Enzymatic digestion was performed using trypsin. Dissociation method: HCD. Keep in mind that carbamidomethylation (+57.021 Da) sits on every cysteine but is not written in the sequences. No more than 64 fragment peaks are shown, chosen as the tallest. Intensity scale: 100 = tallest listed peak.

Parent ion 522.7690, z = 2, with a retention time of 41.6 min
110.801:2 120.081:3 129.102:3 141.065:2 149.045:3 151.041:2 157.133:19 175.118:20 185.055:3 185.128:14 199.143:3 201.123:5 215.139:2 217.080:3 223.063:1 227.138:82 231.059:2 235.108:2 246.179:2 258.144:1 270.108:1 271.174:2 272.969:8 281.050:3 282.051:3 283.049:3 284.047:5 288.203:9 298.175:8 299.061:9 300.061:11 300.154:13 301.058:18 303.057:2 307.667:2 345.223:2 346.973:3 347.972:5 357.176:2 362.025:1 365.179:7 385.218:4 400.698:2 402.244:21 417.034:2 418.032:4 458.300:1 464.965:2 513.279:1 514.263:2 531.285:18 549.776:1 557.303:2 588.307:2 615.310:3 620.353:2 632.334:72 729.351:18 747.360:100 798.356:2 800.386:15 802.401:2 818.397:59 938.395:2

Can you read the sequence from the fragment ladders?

The precursor sits at m/z 522.7690 with charge 2+, so the neutral mass is 1043.523 Da.

The y series is read from the C-terminus and starts from water plus a proton (19.018):
y1 175.118: +156.100 = R
y2 288.203: +113.085 = L/I
y3 402.244: +114.041 = N
y4 531.285: +129.041 = E
y5 632.334: +101.049 = T
y6 747.360: +115.026 = D
y7 818.397: +71.037 = A
From the final y ion to the full peptide (MH+): 226.13 = a gap, left open

The b ions, taken from the N-terminus, build up from a proton (1.007):
b ion 227.138: +226.131 = a gap, left open
b ion 298.175: +71.037 = A

These steps get as far as <226.131>ADTENLR, leaving the gaps open. I and L are not distinguished.

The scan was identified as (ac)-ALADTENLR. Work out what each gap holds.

(ac)-AL weighs 226.132, for the gap of 226.131.
Its calculated mass is 1043.525 Da, and the precursor gives 1043.523.

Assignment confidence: 99%
Annotated peaks: y6 at 747.360; b2 at 227.138; y5 at 632.334; y7 at 818.397; y3 at 402.244; y1 at 175.118; int(LA-CO) at 157.133; y6-H2O at 729.351; y4 at 531.285; y7-H2O at 800.386; int(LA) at 185.128; int(LAD) at 300.154; y2 at 288.203; b3 at 298.175; y6-H2O²⁺ at 365.179; y3-NH3 at 385.218; a2 at 199.143; int(DT) at 217.080; y5-NH3 at 615.310; y7-H2O²⁺ at 400.698; int(ENL) at 357.176; y2-NH3 at 271.174; y5-H2O²⁺ at 307.667; y4-H2O at 513.279